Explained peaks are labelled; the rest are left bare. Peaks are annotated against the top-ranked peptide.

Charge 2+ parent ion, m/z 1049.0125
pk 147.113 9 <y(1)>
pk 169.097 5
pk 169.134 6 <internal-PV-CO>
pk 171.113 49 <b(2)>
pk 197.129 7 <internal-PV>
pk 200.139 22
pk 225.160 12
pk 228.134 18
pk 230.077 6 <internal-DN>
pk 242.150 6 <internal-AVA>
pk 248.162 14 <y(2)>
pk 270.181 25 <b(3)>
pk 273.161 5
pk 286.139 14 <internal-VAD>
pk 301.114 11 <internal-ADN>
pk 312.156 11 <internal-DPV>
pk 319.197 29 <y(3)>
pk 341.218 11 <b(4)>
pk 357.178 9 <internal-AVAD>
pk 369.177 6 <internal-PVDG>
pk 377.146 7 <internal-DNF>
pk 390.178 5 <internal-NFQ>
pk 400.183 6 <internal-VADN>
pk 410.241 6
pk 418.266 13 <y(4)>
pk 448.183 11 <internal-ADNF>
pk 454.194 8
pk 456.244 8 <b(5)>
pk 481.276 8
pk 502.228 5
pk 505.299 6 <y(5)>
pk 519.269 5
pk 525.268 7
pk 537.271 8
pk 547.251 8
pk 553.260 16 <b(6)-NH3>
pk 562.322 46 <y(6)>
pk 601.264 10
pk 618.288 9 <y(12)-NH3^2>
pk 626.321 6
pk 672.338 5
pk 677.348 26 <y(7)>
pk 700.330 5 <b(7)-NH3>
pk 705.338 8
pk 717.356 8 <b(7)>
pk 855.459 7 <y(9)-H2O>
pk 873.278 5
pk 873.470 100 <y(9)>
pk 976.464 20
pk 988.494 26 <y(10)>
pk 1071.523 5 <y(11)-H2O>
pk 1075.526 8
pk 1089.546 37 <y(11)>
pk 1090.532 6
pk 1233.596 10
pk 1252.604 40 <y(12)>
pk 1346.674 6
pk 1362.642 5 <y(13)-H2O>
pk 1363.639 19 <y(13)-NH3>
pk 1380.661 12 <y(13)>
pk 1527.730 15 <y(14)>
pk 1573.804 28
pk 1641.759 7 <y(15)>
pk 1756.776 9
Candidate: VAVADNFQYTDPVDGSVATK (secure)
Modifications: none
Molecular formula: C92H141N23O33
Error: +2.0 ppm
Share of listed intensity explained: 73%
Protein: phosphoglucomutase (alpha-D-glucose-1,6-bisphosphate-dependent) (pgm-1, Q21742)
Location: 472-491
Species: Caenorhabditis elegans
Observed mass: 2096.010 Da
Order taken from the database: V1-A2, P12-V13

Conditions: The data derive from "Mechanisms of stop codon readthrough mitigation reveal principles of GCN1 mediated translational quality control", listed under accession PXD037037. The study's record names Caenorhabditis elegans and Homo sapiens. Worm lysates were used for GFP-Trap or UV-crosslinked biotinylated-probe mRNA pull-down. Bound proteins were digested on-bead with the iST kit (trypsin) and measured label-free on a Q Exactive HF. The digesting enzyme was trypsin. Mass spectrometer Q Exactive HF, fragmentation HCD.